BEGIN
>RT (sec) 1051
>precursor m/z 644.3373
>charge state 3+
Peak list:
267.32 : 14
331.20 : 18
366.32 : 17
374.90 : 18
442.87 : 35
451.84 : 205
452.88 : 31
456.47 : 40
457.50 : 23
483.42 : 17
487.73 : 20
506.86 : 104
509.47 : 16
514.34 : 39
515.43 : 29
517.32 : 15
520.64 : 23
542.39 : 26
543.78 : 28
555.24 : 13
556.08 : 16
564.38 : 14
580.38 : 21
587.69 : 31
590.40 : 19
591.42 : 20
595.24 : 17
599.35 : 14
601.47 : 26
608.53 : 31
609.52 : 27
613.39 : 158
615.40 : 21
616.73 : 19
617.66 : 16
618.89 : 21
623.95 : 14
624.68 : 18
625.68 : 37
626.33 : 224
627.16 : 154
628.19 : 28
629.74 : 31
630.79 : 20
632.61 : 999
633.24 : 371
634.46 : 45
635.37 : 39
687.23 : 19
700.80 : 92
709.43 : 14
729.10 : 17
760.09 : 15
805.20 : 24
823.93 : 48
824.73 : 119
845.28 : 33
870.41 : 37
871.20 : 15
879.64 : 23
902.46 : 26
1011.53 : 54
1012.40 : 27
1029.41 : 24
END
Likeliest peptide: [Acetyl]-ELEKRPYAPGPHGPGQR, 80%
Measured neutral mass: 1929.990 Da
Ion assignments: 451.84: y9²⁺, 514.34: y5, 542.39: b4, 633.24: y6-H2O, 700.80: b12-H2O²⁺ or b12-NH3²⁺, 823.93: y15²⁺, 902.46: y9, 1011.53: b8-H2O, 1012.40: b8-H2O 13C, 1029.41: b8

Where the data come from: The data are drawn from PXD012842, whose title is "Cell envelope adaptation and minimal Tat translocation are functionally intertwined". The sample under study is from Bacillus subtilis subsp. subtilis. Peptides were produced with trypsin as the protease. These are CID spectra acquired on LTQ Orbitrap. Fragments were measured at unit resolution, so match them within 0.5 m/z.